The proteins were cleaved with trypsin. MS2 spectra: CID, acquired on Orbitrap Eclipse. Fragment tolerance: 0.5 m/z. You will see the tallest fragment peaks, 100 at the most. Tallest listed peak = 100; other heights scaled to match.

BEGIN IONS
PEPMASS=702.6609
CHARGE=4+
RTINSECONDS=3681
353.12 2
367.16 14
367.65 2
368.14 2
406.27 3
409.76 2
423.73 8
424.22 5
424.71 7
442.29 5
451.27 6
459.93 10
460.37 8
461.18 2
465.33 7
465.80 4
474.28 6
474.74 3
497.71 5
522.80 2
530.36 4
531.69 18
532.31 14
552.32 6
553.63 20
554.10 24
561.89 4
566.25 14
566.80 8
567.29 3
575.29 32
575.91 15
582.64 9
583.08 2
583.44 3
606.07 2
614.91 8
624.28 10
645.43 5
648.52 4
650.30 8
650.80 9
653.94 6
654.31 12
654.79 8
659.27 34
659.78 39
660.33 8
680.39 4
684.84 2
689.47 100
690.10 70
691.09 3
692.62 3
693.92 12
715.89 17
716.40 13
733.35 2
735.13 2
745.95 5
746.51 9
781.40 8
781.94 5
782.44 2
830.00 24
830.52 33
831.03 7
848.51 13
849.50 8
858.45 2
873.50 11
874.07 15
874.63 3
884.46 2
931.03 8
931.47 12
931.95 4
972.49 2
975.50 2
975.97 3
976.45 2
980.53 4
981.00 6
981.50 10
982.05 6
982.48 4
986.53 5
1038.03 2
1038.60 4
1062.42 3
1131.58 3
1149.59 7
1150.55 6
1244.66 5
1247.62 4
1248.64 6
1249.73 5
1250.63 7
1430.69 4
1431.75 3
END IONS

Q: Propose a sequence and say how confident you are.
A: (+304.21)-HYQLTDSPALPK(+304.21)PAQTK(+304.21)
Certainty: 99%
Competing matches: none in contention

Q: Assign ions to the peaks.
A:
| m/z | ion |
|---|---|
| 689.47 | y_7²⁺ |
| 659.78 | b_9²⁺ |
| 830.52 | y_10²⁺ |
| 575.29 | b_7²⁺ |
| 554.10 | y_10³⁺ |
| 531.69 | b_6²⁺ |
| 715.89 | b_10²⁺ |
| 367.16 | b_3²⁺ |
| 848.51 | y_5 |
| 654.31 | b_12³⁺ |
| 931.47 | y_12²⁺ |
| 873.50 | y_11²⁺ |
| 981.50 | y_13²⁺ |
| 624.28 | b_8²⁺ |
| 650.80 | b_9-NH3²⁺ or b_9-H2O²⁺ |
| 654.79 | y_13³⁺ |
| 614.91 | b_8-H2O²⁺ |
| 849.50 | y_5+i |
| 1149.59 | b_7 |
| 451.27 | y_1 |
| 552.32 | y_2 |
| 745.95 | y_8²⁺ |
| 442.29 | b_1 |
| 980.53 | b_12²⁺ |
| 1430.69 | b_10 |
| 680.39 | y_3 |
| 1431.75 | b_10+i |
| 1131.58 | b_7-H2O |
| 1062.42 | b_6 |

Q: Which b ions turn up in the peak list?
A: b1, b3, b6, b7, b8, b9, b10 and b12.